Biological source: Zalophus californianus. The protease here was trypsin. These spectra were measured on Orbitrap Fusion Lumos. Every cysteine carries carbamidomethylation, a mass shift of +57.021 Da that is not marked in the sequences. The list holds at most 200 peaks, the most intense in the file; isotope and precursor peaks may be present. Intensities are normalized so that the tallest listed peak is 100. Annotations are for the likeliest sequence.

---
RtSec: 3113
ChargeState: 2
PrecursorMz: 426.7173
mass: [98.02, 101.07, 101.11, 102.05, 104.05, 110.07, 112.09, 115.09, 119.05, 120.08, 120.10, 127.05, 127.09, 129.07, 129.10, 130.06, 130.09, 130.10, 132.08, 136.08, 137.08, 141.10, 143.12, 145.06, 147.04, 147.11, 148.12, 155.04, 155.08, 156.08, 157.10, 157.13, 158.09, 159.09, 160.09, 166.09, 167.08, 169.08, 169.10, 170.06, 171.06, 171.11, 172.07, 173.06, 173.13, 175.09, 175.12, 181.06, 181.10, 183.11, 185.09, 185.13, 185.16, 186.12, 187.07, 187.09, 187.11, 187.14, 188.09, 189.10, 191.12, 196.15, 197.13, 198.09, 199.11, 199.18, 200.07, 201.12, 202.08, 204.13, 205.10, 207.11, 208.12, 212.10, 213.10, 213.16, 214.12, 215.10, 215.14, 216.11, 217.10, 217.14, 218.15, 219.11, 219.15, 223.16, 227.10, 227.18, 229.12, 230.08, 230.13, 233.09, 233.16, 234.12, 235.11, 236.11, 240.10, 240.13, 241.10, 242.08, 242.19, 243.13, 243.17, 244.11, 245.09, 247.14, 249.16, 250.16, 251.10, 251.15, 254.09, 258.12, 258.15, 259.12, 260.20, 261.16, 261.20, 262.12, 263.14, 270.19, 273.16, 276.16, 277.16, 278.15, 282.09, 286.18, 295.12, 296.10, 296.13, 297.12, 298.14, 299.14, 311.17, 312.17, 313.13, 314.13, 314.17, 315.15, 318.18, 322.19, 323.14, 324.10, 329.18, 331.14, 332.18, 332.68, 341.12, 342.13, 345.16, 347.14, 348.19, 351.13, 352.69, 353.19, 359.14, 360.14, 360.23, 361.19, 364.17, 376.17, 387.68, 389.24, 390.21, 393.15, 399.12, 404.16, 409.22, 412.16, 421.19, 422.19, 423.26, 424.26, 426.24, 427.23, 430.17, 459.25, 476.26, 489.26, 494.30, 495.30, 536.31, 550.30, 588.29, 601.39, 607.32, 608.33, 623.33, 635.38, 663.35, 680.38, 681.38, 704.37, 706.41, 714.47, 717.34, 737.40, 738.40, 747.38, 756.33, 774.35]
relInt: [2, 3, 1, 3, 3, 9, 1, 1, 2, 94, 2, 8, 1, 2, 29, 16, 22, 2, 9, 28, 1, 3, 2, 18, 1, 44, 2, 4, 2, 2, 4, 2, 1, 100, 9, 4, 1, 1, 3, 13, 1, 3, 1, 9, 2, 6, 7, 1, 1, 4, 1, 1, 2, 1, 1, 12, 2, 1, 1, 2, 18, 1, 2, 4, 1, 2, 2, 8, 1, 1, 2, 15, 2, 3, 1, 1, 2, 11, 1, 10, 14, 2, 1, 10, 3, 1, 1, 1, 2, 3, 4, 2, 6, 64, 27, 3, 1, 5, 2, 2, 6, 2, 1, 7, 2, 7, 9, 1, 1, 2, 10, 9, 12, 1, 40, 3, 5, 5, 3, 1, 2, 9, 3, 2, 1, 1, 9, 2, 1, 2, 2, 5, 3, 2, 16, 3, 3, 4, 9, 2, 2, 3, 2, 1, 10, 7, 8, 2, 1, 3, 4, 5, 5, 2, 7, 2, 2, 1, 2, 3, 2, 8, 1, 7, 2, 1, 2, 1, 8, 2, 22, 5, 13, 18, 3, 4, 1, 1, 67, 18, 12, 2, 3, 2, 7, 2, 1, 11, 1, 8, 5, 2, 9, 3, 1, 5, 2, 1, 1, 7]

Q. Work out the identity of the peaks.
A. 147.11: y_1 +K; 260.20: y_2 +L; 423.26: y_3 +Y; 494.30: y_4 +A; 680.38: y_5 +W; 737.40: y_6 +G; 173.06: b_2 +DG; 359.14: b_3 +W; 430.17: b_4 +A; 129.10: y_1-H2O; 130.09: y_1-NH3; 242.19: y_2-H2O; 243.17: y_2-NH3; 663.35: y_5-NH3; 332.18: y_5-NH3++; 155.04: b_2-H2O; 341.12: b_3-H2O; 412.16: b_4-H2O; 145.06: a_2; 331.14: a_3; 315.15: internal-GWA; 348.19: internal-AYL; 421.19: internal-WAY; 101.11: K immonium; 136.08: Y immonium; 159.09: W immonium; 130.10: y_1-H2O isotope; 137.08: Y immonium isotope; 148.12: y_1 isotope; 160.09: W immonium isotope; 261.20: y_2 isotope; 332.68: y_5-NH3++ isotope; 342.13: b_3-H2O isotope; 360.14: b_3 isotope; 422.19: internal-WAY isotope; 424.26: y_3 isotope; 495.30: y_4 isotope; 681.38: y_5 isotope; 738.40: y_6 isotope

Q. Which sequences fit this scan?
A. DGWAYLK (99%)
Probably co-isolated: FAVFIEK (2+, m/z 427.25): 219.11: b_2; 276.16: y_2; 318.18: b_3; 389.24: y_3; 536.31: y_4; 635.38: y_5; 706.41: y_6